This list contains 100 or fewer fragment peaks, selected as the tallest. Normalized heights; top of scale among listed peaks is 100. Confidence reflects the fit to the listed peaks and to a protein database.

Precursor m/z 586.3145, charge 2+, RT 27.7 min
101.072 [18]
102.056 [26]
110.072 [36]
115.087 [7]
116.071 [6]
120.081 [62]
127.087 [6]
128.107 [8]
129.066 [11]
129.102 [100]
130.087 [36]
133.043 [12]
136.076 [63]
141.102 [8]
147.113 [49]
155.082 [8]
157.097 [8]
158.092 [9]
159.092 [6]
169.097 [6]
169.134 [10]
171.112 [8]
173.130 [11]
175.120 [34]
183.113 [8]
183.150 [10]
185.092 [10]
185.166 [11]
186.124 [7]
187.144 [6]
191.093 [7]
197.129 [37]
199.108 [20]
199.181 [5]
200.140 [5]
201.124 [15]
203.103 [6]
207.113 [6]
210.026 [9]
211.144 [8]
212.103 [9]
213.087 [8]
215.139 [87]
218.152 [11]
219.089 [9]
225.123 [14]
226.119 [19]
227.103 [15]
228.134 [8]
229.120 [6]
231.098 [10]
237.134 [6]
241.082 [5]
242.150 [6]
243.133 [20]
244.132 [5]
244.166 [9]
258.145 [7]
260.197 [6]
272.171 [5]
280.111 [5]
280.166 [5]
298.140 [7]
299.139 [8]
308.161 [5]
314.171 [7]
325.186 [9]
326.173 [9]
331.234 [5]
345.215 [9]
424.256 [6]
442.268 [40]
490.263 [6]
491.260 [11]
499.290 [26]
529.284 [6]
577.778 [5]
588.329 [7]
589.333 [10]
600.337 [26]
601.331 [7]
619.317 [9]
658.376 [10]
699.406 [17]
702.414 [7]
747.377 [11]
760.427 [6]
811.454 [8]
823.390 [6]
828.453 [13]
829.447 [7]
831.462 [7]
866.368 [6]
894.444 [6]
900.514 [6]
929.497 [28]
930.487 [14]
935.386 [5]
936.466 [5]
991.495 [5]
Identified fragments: 147.113 [y1 +K], 345.215 [y3 +PT], 442.268 [y4 +P], 499.290 [y5 +G], 600.337 [y6 +T], 699.406 [y7 +V], 828.453 [y8 +E], 929.497 [y9 +T], 243.133 [b2 +[Acetyl]-SL], 129.102 [y1-18], 130.087 [y1-17], 424.256 [y4-18], 225.123 [b2-18], 326.173 [b3-18], 102.056 [a1], 215.139 [a2], 258.145 [VTG internal]
Rank 1: [Acetyl]-SLTEVTGPPTK
Chance of being right: 99%
Molecular formula: C51H86N12O19
Protein: Leucine-rich repeat-containing protein 37B (LRRC37B, Q96QE4)
Position in protein: 484-494
Protein's organism: Homo sapiens
Order not shown by the fragments: S1-L2, P9-T10

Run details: Sample: Homo sapiens. Conditions of this sample: material: ejaculated spermatozoa. Enzyme: trypsin. Fragmentation technique: HCD.